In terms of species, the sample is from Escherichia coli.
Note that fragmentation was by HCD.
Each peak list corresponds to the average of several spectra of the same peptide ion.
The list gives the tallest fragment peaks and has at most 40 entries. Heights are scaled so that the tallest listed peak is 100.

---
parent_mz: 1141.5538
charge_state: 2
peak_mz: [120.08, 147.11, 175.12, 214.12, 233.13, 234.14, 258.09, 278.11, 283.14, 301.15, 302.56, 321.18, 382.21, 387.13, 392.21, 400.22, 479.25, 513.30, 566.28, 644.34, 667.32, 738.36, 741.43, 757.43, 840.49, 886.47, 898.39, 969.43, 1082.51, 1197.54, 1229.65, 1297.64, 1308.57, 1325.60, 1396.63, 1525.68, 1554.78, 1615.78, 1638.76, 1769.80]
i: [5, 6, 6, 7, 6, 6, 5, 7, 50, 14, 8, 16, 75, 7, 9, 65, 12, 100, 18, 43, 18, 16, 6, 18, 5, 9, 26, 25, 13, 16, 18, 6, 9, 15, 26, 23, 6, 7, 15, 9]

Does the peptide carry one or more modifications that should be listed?
Affirmative: carbamylation on the N-terminus and carbamidomethylation on C14.

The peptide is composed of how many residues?
Its length is 22 residues.

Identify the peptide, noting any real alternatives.
[Carbamyl]-GLSVLMLEAQDLAC[Carbamidomethyl]ATSSASSK
Certainty: 0.99
Alternatives: none

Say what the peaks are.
[(147.11, "y1"), (214.12, "b2"), (234.14, "y2"), (283.14, "b3-H2O"), (301.15, "b3"), (321.18, "y3"), (382.21, "b4-H2O"), (392.21, "y4"), (400.22, "b4"), (479.25, "y5"), (513.30, "b5"), (566.28, "y6"), (644.34, "b6"), (667.32, "y7"), (738.36, "y8"), (757.43, "b7"), (886.47, "b8"), (898.39, "y9"), (969.43, "y10"), (1082.51, "y11"), (1197.54, "y12"), (1308.57, "y13-NH3"), (1325.60, "y13"), (1396.63, "y14"), (1525.68, "y15"), (1615.78, "b15"), (1638.76, "y16"), (1769.80, "y17")]